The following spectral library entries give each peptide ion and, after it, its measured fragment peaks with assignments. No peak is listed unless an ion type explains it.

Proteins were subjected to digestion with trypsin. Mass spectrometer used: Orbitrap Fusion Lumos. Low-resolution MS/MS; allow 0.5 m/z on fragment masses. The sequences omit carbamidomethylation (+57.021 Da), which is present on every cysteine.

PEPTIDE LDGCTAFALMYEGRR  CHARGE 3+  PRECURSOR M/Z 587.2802
m/z 120.03 | y 5 | id F immonium
m/z 136.11 | y 10 | id Y immonium
m/z 157.08 | y 4 | id y1-H2O
m/z 175.08 | y 10 | id y1
m/z 201.14 | y 17 | id a2
m/z 229.13 | y 15 | id b2
m/z 388.07 | y 4 | id y3
m/z 498.22 | y 6 | id y8 2+
m/z 571.78 | y 18 | id y9 2+
m/z 607.29 | y 22 | id y10 2+
m/z 657.78 | y 40 | id y11 2+
m/z 737.85 | y 15 | id y12 2+
m/z 766.39 | y 100 | id y13 2+
m/z 794.23 | y 9 | id y6-NH3
m/z 823.89 | y 60 | id y14 2+
Match confidence: 0.99

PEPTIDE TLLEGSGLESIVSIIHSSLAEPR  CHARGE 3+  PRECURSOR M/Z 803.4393
m/z 187.17 | y 100 | id a2
m/z 215.15 | y 65 | id b2
m/z 255.09 | y 5 | id y2-NH3
m/z 272.20 | y 40 | id y2
m/z 300.21 | y 10 | id a3
m/z 328.23 | y 10 | id b3
m/z 401.21 | y 5 | id y3
m/z 472.26 | y 5 | id y4
m/z 605.57 | y 4 | id y11 2+
m/z 654.91 | y 7 | id y12 2+
m/z 672.25 | y 9 | id y6
m/z 759.38 | y 24 | id y7
m/z 760.35 | y 9 | id y7 iso1
m/z 819.67 | y 8 | id y15 2+
m/z 896.35 | y 28 | id y8
m/z 897.40 | y 17 | id y8 iso1
Match confidence: 0.99

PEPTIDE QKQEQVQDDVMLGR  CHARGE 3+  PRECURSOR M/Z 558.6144
m/z 129.15 | y 16 | id b2 2+
m/z 232.17 | y 23 | id y2
m/z 239.17 | y 23 | id b2-H2O
m/z 345.23 | y 35 | id y3
m/z 426.30 | y 19 | id b7-H2O 2+
m/z 476.27 | y 100 | id y4
m/z 497.16 | y 31 | id b4-NH3
m/z 575.32 | y 86 | id y5
m/z 624.28 | y 16 | id b5-H2O
m/z 690.30 | y 48 | id y6
m/z 723.28 | y 17 | id b6-H2O
m/z 805.27 | y 78 | id y7
m/z 806.37 | y 13 | id y7 iso1
m/z 933.39 | y 21 | id y8
Match confidence: 0.99